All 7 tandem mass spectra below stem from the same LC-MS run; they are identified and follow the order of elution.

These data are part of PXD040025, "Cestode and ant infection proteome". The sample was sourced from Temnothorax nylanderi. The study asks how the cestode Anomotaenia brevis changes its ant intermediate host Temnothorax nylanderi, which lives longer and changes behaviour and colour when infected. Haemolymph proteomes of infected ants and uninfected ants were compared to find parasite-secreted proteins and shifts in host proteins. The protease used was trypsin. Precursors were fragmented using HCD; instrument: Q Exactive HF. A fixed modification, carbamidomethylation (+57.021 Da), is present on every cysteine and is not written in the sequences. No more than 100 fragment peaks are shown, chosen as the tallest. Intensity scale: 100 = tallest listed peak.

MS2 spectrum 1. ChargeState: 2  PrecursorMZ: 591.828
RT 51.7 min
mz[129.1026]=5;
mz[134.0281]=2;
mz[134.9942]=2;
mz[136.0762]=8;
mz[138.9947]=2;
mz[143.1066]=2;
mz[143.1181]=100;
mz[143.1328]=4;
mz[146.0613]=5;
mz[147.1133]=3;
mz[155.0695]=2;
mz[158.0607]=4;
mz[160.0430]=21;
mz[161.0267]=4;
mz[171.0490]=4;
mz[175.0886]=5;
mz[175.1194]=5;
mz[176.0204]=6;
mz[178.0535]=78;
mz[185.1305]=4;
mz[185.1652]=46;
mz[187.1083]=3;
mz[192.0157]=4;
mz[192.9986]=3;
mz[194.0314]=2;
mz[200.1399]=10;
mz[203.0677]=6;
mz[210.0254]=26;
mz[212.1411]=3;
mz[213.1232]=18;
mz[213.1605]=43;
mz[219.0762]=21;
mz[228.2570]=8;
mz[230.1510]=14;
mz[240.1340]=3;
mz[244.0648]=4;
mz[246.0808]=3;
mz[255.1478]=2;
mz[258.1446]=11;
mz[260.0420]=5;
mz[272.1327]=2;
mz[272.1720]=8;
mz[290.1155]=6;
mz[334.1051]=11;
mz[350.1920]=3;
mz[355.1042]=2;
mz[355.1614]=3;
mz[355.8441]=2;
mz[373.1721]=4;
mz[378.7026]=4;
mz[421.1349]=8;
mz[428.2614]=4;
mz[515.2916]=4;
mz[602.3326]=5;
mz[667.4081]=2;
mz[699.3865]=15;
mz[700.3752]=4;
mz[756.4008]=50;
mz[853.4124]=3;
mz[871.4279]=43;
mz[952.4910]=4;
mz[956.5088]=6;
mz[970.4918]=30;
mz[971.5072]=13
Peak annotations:
mz,ion
175.1194,y1+
272.1720,y2+
428.2614,y4+
515.2916,y5+
602.3326,y6+
699.3865,y7+
350.1920,y7++
756.4008,y8+
378.7026,y8++
871.4279,y9+
970.4918,y10+
213.1605,b2+
255.1478,y2-NH3+
853.4124,y9-H2O+
952.4910,y10-H2O+
185.1652,a2+
Assignment: VLVDGPSSGVPR
Posterior probability: 0.99
Theoretical neutral mass: 1181.6404 Da
Explained intensity: 36%
Neutral mass: 1181.641 Da

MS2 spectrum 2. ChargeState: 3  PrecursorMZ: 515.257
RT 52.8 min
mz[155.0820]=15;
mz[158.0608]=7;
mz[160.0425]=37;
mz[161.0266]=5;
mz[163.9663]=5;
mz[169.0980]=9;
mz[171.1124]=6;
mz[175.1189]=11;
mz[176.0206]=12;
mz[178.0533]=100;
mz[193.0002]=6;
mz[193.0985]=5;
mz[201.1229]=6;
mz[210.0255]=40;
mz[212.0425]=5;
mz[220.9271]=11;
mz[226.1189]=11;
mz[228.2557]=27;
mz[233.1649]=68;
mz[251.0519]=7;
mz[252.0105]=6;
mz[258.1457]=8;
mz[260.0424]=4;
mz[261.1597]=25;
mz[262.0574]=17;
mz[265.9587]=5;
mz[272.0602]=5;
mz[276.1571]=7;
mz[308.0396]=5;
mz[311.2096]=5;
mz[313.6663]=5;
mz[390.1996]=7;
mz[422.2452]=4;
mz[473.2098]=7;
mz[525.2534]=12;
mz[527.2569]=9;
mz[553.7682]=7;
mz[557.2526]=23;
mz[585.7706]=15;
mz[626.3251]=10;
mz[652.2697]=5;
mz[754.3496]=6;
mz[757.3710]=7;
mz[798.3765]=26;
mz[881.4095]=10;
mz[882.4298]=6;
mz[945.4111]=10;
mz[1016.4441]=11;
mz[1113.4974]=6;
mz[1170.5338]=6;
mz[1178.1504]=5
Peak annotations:
mz,ion
276.1571,y2+
390.1996,y3+
527.2569,y4+
626.3251,y5+
313.6663,y5++
798.3765,y7+
945.4111,y8+
473.2098,y8++
1016.4441,y9+
1113.4974,y10+
557.2526,y10++
1170.5338,y11+
585.7706,y11++
261.1597,b2+
258.1457,y2-H2O+
881.4095,y8-CH4SO+
525.2534,y10-CH4SO++
553.7682,y11-CH4SO++
233.1649,a2+
226.1189,internal GPA
Assignment: IFLGPAM[+15.9949]GDVHNEK
Posterior probability: 0.99
Theoretical neutral mass: 1542.7501 Da
Explained intensity: 42%
Neutral mass: 1542.749 Da

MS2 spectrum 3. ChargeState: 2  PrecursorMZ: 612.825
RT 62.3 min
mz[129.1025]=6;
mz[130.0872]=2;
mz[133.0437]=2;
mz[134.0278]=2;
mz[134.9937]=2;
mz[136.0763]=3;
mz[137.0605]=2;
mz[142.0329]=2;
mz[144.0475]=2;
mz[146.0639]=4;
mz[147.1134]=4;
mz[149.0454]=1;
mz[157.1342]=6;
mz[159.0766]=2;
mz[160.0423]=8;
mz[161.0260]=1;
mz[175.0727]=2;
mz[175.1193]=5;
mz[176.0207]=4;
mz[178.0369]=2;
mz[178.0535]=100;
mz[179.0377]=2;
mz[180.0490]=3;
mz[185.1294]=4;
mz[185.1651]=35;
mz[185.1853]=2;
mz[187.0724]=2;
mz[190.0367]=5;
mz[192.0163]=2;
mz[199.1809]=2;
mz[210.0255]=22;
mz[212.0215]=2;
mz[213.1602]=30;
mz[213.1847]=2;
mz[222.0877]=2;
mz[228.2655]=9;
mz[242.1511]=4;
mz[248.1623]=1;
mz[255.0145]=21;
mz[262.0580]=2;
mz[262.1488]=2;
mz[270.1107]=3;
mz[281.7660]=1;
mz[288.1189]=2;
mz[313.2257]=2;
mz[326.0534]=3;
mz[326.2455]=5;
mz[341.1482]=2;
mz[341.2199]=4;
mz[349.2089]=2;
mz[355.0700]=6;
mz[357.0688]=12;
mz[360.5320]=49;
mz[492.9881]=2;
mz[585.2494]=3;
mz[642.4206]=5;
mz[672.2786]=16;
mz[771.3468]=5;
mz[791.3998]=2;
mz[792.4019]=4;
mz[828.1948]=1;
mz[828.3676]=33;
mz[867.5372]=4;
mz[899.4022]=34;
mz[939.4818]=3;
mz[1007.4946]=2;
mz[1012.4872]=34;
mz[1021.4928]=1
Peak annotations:
mz,ion
175.1193,y1+
262.1488,y2+
585.2494,y4+
672.2786,y5+
771.3468,y6+
828.3676,y7+
899.4022,y8+
1012.4872,y9+
213.1602,b2+
326.2455,b3+
185.1651,a2+
242.1511,internal IAG
341.2199,internal IAGV
133.0437,imm. C(cam)
136.0763,imm. Y
Assignment: VIIAGVSCYSR
Posterior probability: 0.99
Theoretical neutral mass: 1223.6332 Da
Explained intensity: 38%
Neutral mass: 1223.635 Da

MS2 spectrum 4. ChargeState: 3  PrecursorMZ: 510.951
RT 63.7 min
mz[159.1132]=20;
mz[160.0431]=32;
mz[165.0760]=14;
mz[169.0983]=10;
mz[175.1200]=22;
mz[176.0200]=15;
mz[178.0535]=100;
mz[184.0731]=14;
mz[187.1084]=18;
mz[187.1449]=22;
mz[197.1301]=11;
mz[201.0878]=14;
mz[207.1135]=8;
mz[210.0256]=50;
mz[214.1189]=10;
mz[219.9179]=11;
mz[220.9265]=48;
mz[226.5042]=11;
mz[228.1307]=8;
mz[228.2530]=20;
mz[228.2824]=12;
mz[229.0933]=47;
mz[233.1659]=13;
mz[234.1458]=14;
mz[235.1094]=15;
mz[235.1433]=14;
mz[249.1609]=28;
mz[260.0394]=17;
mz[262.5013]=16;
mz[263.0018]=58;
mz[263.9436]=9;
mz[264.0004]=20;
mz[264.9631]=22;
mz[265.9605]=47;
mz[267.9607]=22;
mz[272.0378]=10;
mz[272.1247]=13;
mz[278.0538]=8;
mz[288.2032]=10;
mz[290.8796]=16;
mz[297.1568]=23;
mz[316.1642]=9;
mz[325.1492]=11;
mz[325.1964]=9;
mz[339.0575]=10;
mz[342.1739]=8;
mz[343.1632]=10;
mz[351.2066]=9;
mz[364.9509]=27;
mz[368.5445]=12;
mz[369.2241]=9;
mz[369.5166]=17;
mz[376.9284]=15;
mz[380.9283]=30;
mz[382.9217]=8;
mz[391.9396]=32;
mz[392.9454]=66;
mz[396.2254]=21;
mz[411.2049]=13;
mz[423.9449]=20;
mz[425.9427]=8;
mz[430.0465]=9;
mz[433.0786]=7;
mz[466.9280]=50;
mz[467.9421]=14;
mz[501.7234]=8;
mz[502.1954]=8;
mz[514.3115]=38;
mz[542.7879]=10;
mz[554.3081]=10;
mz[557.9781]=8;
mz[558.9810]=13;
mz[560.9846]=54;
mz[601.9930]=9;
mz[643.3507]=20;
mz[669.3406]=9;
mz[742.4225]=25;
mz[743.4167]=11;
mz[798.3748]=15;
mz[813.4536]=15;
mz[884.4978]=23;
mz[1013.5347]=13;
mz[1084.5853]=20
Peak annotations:
mz,ion
175.1200,y1+
514.3115,y4+
643.3507,y5+
742.4225,y6+
813.4536,y7+
884.4978,y8+
1013.5347,y9+
1084.5853,y10+
542.7879,y10++
187.1084,b2+
169.0983,b2-H2O+
316.1642,b3-H2O+
159.1132,a2+
Assignment: VSFIAEAAVEPNKR
Posterior probability: 0.90
Theoretical neutral mass: 1529.8202 Da
Explained intensity: 15%
Neutral mass: 1529.831 Da

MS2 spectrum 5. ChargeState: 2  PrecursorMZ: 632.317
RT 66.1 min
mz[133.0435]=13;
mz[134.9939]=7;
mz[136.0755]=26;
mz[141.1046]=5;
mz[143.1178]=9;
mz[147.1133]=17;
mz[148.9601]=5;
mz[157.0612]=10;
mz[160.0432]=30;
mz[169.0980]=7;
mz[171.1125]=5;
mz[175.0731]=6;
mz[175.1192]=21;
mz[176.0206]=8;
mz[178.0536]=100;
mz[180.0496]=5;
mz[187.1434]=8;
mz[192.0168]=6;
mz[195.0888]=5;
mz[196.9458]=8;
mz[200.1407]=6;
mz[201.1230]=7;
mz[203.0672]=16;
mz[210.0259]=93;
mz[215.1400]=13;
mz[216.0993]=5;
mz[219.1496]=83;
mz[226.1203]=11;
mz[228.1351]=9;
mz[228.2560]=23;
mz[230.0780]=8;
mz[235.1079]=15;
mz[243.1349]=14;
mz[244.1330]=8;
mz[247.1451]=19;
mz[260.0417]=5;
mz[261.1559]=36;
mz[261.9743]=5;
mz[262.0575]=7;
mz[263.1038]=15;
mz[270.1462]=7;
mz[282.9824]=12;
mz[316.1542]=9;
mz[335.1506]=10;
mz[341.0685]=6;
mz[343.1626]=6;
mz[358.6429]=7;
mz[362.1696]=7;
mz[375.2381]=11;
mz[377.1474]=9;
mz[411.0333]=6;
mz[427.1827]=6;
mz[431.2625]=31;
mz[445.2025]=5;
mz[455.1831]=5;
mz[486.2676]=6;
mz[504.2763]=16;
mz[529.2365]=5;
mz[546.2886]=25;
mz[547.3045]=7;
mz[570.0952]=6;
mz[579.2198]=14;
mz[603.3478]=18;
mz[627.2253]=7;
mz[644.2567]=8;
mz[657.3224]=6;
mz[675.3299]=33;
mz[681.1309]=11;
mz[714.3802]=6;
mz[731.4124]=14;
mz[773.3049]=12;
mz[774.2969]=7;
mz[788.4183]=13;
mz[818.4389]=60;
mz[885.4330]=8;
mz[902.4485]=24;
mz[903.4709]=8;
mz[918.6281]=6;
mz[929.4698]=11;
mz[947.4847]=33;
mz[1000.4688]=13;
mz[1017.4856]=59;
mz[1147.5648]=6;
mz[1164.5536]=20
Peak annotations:
mz,ion
147.1133,y1+
261.1559,y2+
431.2625,y4+
546.2886,y5+
675.3299,y6+
788.4183,y7+
902.4485,y8+
1017.4856,y9+
1164.5536,y10+
247.1451,b2+
362.1696,b3+
244.1330,y2-NH3+
657.3224,y6-H2O+
885.4330,y8-NH3+
1000.4688,y9-NH3+
219.1496,a2+
343.1626,internal DNL
377.1474,internal FDN
Assignment: VFDNLEDGINK
Posterior probability: 0.99
Theoretical neutral mass: 1262.6143 Da
Explained intensity: 32%
Neutral mass: 1262.619 Da

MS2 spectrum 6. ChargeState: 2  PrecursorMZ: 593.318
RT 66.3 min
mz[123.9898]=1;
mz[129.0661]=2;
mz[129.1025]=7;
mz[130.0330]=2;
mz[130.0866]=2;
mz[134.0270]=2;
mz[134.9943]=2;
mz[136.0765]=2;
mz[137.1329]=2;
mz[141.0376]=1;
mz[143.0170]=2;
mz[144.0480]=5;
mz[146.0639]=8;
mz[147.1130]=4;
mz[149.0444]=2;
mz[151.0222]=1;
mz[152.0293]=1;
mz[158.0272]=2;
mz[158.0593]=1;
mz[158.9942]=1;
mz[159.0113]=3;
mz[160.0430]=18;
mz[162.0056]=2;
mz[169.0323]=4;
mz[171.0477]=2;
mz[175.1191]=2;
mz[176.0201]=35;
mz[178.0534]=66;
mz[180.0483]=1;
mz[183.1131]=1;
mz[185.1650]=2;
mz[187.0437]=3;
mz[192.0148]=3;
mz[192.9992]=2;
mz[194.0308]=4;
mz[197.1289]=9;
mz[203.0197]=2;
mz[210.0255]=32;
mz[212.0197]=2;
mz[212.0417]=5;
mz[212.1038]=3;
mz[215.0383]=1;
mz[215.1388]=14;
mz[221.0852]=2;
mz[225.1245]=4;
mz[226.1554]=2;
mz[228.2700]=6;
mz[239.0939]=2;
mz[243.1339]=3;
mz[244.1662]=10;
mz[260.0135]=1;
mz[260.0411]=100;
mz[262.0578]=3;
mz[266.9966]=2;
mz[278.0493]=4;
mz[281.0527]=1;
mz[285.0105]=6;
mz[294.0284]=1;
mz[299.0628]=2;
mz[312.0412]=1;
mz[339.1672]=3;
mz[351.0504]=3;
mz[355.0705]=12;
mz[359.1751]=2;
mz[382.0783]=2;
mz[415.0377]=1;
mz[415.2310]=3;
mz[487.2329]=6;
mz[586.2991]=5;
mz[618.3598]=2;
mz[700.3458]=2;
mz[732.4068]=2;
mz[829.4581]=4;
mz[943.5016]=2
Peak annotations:
mz,ion
147.1130,y1+
244.1662,y2+
618.3598,y5+
732.4068,y6+
829.4581,y7+
415.2310,y7++
943.5016,y8+
243.1339,b2+
129.1025,y1-H2O+
130.0866,y1-NH3+
226.1554,y2-H2O+
225.1245,b2-H2O+
339.1672,b3-H2O+
215.1388,a2+
Assignment: ELNPNFQVPK
Posterior probability: 0.90
Theoretical neutral mass: 1184.6190 Da
Explained intensity: 13%
Neutral mass: 1184.621 Da

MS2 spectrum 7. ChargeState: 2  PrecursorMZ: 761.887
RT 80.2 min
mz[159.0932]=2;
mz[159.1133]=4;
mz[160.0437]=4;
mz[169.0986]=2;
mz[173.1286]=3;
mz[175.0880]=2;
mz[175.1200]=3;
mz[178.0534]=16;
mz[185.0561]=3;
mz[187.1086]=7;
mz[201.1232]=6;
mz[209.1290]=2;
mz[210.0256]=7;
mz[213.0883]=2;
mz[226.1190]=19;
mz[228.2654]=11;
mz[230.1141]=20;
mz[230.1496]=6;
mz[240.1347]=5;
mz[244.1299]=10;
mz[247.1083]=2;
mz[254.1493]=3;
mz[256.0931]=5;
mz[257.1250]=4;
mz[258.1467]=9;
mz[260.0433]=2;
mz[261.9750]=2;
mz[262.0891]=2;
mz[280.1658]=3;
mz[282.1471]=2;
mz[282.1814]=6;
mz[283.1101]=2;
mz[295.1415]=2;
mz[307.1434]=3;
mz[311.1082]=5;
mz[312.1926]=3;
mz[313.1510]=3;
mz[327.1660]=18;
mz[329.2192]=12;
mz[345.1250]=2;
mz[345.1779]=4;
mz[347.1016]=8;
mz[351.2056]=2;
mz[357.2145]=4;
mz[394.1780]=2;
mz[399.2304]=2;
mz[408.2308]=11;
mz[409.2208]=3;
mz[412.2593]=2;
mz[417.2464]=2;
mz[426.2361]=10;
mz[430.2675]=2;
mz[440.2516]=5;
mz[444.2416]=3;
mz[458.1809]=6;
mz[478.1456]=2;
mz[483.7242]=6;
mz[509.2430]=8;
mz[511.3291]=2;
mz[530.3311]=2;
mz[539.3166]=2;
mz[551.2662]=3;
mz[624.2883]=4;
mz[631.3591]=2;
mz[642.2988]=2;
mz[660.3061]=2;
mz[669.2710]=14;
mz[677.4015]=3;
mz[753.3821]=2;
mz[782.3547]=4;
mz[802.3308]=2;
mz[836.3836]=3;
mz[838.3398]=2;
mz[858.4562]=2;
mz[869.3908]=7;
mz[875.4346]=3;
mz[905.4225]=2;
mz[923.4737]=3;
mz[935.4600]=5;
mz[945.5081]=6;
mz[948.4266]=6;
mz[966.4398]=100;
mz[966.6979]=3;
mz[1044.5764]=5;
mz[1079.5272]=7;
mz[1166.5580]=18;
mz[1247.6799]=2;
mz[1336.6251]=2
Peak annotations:
mz,ion
307.1434,y2+
509.2430,y4+
669.2710,y5+
782.3547,y6+
869.3908,y7+
966.4398,y8+
483.7242,y8++
1079.5272,y9+
1166.5580,y10+
187.1086,b2+
244.1299,b3+
357.2145,b4+
444.2416,b5+
948.4266,y8-H2O+
169.0986,b2-H2O+
226.1190,b3-H2O+
426.2361,b5-H2O+
539.3166,b6-H2O+
159.1133,a2+
329.2192,a4+
173.1286,internal IS-CO
201.1232,internal IS
240.1347,internal SGI-H2O
258.1467,internal SGI
345.1779,internal SGIS
660.3061,internal PSICTT
Assignment: VSGISIPSICTTCK
Posterior probability: 0.99
Theoretical neutral mass: 1521.7531 Da
Explained intensity: 52%
Neutral mass: 1521.759 Da